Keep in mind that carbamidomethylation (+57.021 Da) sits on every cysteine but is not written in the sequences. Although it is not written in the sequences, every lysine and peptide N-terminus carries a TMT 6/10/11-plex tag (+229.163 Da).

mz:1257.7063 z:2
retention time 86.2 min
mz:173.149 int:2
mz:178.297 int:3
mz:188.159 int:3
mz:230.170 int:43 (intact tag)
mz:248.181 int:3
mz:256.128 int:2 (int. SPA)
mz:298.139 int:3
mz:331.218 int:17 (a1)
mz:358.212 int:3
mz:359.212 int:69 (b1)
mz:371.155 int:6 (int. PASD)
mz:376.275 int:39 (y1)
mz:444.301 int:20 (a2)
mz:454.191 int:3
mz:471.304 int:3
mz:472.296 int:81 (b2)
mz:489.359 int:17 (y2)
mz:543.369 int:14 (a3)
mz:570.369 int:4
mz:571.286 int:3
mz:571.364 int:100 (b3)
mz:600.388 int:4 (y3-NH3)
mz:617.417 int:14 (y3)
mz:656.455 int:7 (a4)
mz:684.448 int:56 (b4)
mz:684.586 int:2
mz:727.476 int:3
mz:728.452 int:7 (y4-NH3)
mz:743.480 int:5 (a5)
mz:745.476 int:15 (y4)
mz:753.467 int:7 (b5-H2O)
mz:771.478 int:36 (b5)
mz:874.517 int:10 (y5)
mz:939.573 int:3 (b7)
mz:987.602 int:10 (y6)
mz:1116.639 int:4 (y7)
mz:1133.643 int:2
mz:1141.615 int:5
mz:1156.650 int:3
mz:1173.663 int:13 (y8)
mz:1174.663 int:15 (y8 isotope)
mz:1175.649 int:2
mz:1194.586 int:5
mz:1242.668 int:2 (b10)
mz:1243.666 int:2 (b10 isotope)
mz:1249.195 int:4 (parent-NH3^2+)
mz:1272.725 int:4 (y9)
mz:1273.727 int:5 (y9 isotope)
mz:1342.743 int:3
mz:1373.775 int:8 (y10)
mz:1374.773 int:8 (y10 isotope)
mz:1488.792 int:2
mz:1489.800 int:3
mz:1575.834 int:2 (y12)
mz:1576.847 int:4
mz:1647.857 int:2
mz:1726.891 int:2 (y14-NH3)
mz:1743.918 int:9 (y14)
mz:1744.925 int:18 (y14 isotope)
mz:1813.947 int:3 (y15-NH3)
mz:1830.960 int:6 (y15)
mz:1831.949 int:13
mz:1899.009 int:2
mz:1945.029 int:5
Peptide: EIVISPASDTVGELEQQLK
Probability correct: 99%
Modified residues: only the fixed ones; Share of listed intensity explained: 89%; Cleavages seen: 16 of 18; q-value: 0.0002; Protein: Protein Hook homolog 1 (Hook1, Q8BIL5); Organism: Mus musculus; Order not fixed by the main ion series: P6-A7, S8-D9

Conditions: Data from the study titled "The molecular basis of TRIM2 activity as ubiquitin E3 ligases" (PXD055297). Species listed for the study: Homo sapiens and Mus musculus. Sample conditions: method: TMT isobaric labelling, high pH reversed-phase fractionation, nanoLC-MS/MS DDA; fraction: fraction 10. Digest: trypsin. The spectra were recorded with HCD fragmentation.